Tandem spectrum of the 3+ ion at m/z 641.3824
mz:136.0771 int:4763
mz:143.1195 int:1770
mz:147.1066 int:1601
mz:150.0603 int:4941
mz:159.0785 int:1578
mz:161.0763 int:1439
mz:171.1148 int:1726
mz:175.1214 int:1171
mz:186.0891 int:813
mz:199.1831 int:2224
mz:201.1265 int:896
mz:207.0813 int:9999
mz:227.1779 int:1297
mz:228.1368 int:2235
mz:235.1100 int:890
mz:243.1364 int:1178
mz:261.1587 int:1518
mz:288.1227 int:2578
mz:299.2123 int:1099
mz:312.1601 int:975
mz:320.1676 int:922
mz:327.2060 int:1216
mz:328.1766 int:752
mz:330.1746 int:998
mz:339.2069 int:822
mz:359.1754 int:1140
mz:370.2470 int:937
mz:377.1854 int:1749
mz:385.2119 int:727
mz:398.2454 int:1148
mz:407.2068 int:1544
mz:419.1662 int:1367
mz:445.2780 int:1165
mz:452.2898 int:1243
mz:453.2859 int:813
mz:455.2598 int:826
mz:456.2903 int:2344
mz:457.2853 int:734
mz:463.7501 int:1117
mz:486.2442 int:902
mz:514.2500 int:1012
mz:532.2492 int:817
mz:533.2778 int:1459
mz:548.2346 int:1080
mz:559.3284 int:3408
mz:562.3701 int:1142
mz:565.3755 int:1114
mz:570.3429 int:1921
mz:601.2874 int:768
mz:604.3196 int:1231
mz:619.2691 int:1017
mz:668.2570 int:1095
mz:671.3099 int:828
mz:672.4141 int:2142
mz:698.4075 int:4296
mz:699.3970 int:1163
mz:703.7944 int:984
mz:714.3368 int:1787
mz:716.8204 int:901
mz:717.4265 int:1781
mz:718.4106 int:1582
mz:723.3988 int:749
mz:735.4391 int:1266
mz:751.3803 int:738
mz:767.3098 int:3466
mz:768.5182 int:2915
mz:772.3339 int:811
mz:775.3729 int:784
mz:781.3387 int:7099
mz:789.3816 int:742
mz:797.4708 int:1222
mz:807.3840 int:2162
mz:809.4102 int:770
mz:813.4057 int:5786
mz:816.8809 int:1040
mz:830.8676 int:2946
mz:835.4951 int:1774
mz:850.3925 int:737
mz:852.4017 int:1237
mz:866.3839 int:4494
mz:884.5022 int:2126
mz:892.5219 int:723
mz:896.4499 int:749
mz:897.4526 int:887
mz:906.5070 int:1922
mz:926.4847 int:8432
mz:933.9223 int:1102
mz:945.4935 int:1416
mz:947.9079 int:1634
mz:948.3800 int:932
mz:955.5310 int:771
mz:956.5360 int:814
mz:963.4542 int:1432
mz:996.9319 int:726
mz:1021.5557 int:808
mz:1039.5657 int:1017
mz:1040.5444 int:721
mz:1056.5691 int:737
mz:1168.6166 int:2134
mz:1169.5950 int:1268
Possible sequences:
1) LPQLISTITASVQNPALR	0.90
Modified residues: none | Chemical formula: C85H148N24O26 | Precursor mass error: +13.4 ppm | Intensity explained: 12% | Bond coverage: 11 of 17 | Protein match: Stalled ribosome sensor GCN1 (GCN1, Q92616) | Residues: 739-756 | Observed mass: 1921.125 Da | Residues whose order the peaks leave open: L1-Q3, S6-I8, P15-L17
Peak labels:
y6: 698.4075
y4: 456.2903
y8: 884.5022
y5: 570.3429
b7-H2O: 735.4391
b4: 452.2898
y7: 797.4708
y1: 175.1214
b5: 565.3755
y10-NH3: 1039.5657
b3: 339.2069
y9 isotope: 956.5360
y9: 955.5310
y10: 1056.5691

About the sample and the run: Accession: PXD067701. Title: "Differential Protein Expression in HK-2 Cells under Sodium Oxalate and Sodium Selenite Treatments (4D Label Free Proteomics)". The biological material was derived from Homo sapiens. Experimental condition: strain: HK-2; material: cells; treatment: sodium oxalate. Digestion protease: trypsin. Mass spectrometer Q Exactive, fragmentation HCD.